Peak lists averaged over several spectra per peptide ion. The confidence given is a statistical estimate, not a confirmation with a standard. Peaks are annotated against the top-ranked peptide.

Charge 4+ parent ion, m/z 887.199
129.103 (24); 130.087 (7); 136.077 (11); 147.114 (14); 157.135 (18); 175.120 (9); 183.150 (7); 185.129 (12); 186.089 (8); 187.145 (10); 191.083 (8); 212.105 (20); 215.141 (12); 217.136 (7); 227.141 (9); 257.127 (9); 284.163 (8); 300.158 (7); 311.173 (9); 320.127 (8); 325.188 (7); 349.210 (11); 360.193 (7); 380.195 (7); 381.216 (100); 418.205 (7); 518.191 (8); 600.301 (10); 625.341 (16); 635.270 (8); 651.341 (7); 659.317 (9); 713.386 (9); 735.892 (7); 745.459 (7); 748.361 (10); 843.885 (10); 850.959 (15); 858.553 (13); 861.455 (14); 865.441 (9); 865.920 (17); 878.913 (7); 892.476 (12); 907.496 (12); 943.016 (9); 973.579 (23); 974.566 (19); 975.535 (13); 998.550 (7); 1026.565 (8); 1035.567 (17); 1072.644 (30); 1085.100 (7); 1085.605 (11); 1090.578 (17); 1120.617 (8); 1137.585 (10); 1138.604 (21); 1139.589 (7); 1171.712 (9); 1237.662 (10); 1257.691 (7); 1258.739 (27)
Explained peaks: y1-H2O (129.103) | y1-NH3 (130.087) | immonium Y (136.077) | y1 (147.114) | a2 (157.135) | b2 (185.129) | internal GQA (257.127) | b3 (300.158) | y3 (349.210) | internal HEL (380.195) | b6 (600.301) | b7 (713.386) | y15(2+) (850.959) | y16(2+) (907.496) | y17(2+) (943.016) | y18-NH3(2+) (998.550) | y19-H2O(2+) (1026.565) | y19(2+) (1035.567) | y20(2+) (1085.100) | y20(2+)+i (1085.605) | y21(2+) (1120.617) | y10 (1257.691)
Possible sequences:
  AIDTAQIYDN[+0.9840]EAAVGQAIAESGVPRHELYITTK, probability 0.90
Modified residues: deamidation on N10 | Molecular formula: C155H245N41O54 | Theoretical neutral mass: 3544.7686 Da | Intensity explained: 29% | Bonds covered: 13 of 32 | Taxon: Escherichia coli | Order taken from the database: A1-I2, T4-Q6, Y8-A12, G15-Q16, A19-V23, P24-I30

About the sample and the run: This sample is of Escherichia coli origin. Fragment ions were generated by HCD.